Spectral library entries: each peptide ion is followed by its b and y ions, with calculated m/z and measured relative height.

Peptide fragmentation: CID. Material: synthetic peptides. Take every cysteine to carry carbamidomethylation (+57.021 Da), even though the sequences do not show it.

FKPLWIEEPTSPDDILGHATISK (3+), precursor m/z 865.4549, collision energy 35
276.1707 0.03 b2+
413.7427 0.01 y8++
448.2766 0.02 y4+
470.2847 0.02 y9++
519.3137 0.03 y5+
527.7982 0.02 y10++
633.8381 0.06 y12++
656.3726 0.05 y6+
672.3868 0.03 b5+
677.3541 0.05 y13++
713.3940 0.13 y7+
770.8878 0.01 b13++
776.4043 0.20 y15++
785.4709 0.04 b6+
826.4781 0.09 y8+
828.4012 0.04 b14++
840.9256 0.03 y16++
884.9432 0.01 b15++
905.4469 0.11 y17++
914.5134 0.03 b7+
939.5622 0.03 y9+
941.4853 0.02 b16++
961.9889 0.20 y18++
1038.5255 0.02 b18++
1043.5560 0.06 b8+
1054.5891 0.13 y10+
1111.5706 0.04 y20++
1124.5679 0.01 b20++
1140.6088 0.01 b9+
1160.0970 1.00 y21++
1169.6161 0.01 y11+
1181.1099 0.05 b21++
1224.6259 0.03 b22++
1241.6565 0.02 b10+
1266.6688 0.08 y12+
1328.6885 0.04 b11+
1353.7009 0.01 y13+
1551.8013 0.04 y15+

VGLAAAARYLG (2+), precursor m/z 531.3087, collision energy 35
189.1234 0.03 y2+
270.1812 0.05 b3+
341.2183 0.08 b4+
352.1867 0.05 y3+
355.7190 0.04 b8++
412.2554 0.16 b5+
437.2507 0.27 b9++
453.2638 0.05 y9++
481.7745 0.02 y10++
483.2926 0.18 b6+
493.7927 1.00 b10++
508.2878 0.15 y4+
554.3297 0.05 b7+
579.3250 0.28 y5+
650.3621 0.35 y6+
710.4308 0.15 b8+
721.3992 0.31 y7+
792.4363 0.14 y8+
873.4941 0.41 b9+
905.5203 0.01 y9+
962.5418 0.02 y10+

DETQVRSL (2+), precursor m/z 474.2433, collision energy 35
219.1339 0.35 y2+
245.0768 0.54 b2+
301.6847 0.02 y5++
346.1245 0.26 b3+
352.2085 0.42 y6++
365.1799 0.04 b6++
375.2350 1.00 y3+
408.6960 0.14 b7++
416.7298 0.02 y7++
474.1831 0.05 b4+
573.2515 0.44 b5+
602.3621 0.48 y5+
703.4097 0.87 y6+
729.3526 0.57 b6+
816.3846 0.13 b7+

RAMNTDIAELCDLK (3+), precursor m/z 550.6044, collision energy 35
228.1455 0.01 b2+
260.1969 0.09 y2+
287.6419 0.02 b5++
324.6729 0.07 y5++
345.1554 0.15 b6++
359.1860 0.03 b3+
375.2238 0.24 y3+
389.1942 0.20 y6++
401.6974 0.74 b7++
424.7128 0.68 y7++
437.2160 0.94 b8++
473.2289 0.14 b4+
481.2548 0.23 y8++
501.7373 0.71 b9++
535.2545 1.00 y4+
538.7682 0.14 y9++
558.2793 0.22 b10++
574.2766 0.06 b5+
589.2921 0.05 y10++
638.2947 0.31 b11++
648.3385 0.85 y5+
689.3035 0.93 b6+
695.8081 0.24 b12++
747.3524 0.01 y13++
752.3502 0.90 b13++
777.3811 0.99 y6+
802.3876 0.63 b7+
848.4182 0.95 y7+
873.4247 0.19 b8+
961.5023 0.10 y8+
1002.4673 0.23 b9+
1115.5514 0.02 b10+

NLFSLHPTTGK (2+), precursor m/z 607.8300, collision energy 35
204.1343 0.02 y2+
228.1343 0.13 b2+
305.1819 0.05 y3+
375.2027 0.32 b3+
377.2163 0.02 y7++
406.2296 0.07 y4+
420.7323 0.04 y8++
462.2347 0.08 b4+
494.2665 1.00 y9++
503.2824 0.87 y5+
534.7773 0.02 b10++
550.8086 0.14 y10++
575.3188 0.06 b5+
640.3413 0.54 y6+
712.3777 0.59 b6+
753.4254 0.23 y7+
809.4304 0.02 b7+
840.4574 0.85 y8+
910.4781 0.05 b8+
987.5258 0.98 y9+
1011.5258 0.03 b9+
1068.5472 0.03 b10+